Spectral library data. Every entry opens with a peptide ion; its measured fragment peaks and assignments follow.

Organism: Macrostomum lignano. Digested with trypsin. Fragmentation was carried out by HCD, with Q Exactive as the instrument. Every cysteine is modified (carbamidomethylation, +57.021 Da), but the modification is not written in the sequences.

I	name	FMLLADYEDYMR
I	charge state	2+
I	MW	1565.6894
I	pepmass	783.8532
Ion m/z,norm. int.,label
101.072,8,
104.053,5,Imm-M
104.108,4,
110.072,4,
115.087,4,
120.081,53,Imm-F
129.102,4,
130.087,3,
136.076,22,Imm-Y
147.113,8,
157.134,3,
159.092,10,
175.119,26,y1
178.053,3,
184.073,11,
185.092,9,
199.181,17,internal-LL-CO
201.124,4,
203.118,67,
215.139,9,
217.134,23,
226.119,9,
227.175,18,internal-LL
228.135,5,
229.118,8,
233.165,3,
245.131,12,internal-ML
251.122,94,a2
256.129,4,
261.160,5,
279.099,5,internal-DY
279.117,100,b2
289.134,4,y2-NH3
302.151,3,
303.347,5,
328.186,3,
329.183,4,
332.196,3,
345.192,3,
347.180,4,
358.215,3,internal-MLL
389.216,3,
392.200,29,b3
408.139,5,internal-DYE
430.209,4,
469.223,28,y3
495.292,3,
518.258,3,
520.139,4,
584.251,13,y4
713.291,5,y5
747.376,4,
747.737,5,
747.809,4,
876.357,39,y6
895.450,8,
991.384,29,y7
1007.532,4,
1062.422,67,y8
1136.592,5,
1175.506,37,y9
1192.621,4,
1193.613,10,
1288.593,26,y10
Conf.: confident

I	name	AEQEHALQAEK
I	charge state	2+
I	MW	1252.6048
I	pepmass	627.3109
Ion m/z,norm. int.,label
101.072,77,Imm-Q
102.055,38,Imm-E
110.072,39,Imm-H
115.087,9,
127.039,9,
129.066,9,
129.103,72,y1-H2O
130.087,48,y1-NH3
147.113,84,y1
155.082,21,
173.092,77,a2
201.087,68,b2
208.829,100,
209.104,10,internal-HA
226.120,19,
230.114,9,internal-EQ-CO
240.098,20,internal-EQ-H2O
240.134,17,
241.082,10,
242.150,10,internal-LQ
258.109,26,internal-EQ
258.145,39,y2-H2O
276.156,31,y2
329.146,31,b3
342.189,9,
347.193,41,y3
398.722,17,y7++
407.725,16,
430.242,11,
449.179,14,
450.246,9,internal-HALQ
454.216,9,b8++
458.226,12,y4-NH3
475.253,23,y4
476.247,9,
518.266,33,y9-H2O++
518.758,47,y9-NH3++
521.284,9,
527.271,18,y9++
562.263,8,
567.252,25,a5
579.289,12,
582.787,17,y10-H2O++
588.336,35,y5
589.332,13,
591.791,10,y10++
595.249,24,b5
609.300,8,
638.289,12,a6
650.327,13,
659.373,47,y6
666.286,42,b6
690.322,9,
707.350,9,
761.358,12,b7-H2O
779.368,33,b7
796.435,60,y7
814.440,8,
907.426,37,b8
925.476,29,y8
978.469,17,b9
1036.504,11,y9-NH3
1053.532,14,y9
1107.508,19,b10
Conf.: confident